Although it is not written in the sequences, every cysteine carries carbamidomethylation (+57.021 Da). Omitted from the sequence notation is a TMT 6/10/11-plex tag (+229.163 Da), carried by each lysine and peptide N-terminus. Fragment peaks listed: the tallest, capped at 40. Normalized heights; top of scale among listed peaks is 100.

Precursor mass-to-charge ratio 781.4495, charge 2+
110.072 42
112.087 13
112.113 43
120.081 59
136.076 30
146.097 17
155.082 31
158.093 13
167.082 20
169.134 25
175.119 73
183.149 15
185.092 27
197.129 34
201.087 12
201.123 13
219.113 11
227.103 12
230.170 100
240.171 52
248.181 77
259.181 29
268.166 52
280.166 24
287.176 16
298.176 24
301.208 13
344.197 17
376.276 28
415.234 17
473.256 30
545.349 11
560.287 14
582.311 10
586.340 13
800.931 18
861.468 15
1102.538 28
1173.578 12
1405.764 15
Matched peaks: {"175.119": "y1", "301.208": "b1", "473.256": "b3", "586.340": "b4", "861.468": "b6", "158.093": "y1-17", "112.087": "imm(R-17)", "120.081": "imm(F)", "230.170": "tag ion"}
Suggested sequence: AGDIFQVVLSQR
Confidence: 0.90
Runners-up: none close
Mods: only the fixed ones
Elemental formula: C67[13C]4H117N18[15N]O20
Calculated monoisotopic mass: 1560.8827 Da
Error: +1.1 ppm
Matched intensity: 30%
Backbone bonds with an ion: 5 of 11
Neutral mass: 1560.884 Da

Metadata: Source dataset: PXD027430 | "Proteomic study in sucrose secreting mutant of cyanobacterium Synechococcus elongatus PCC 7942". Source species: Synechococcus elongatus PCC 7942 = FACHB-805. Sample details: strain: PCC 7942. Digestion enzyme: trypsin. Which instrument? Q Exactive HF.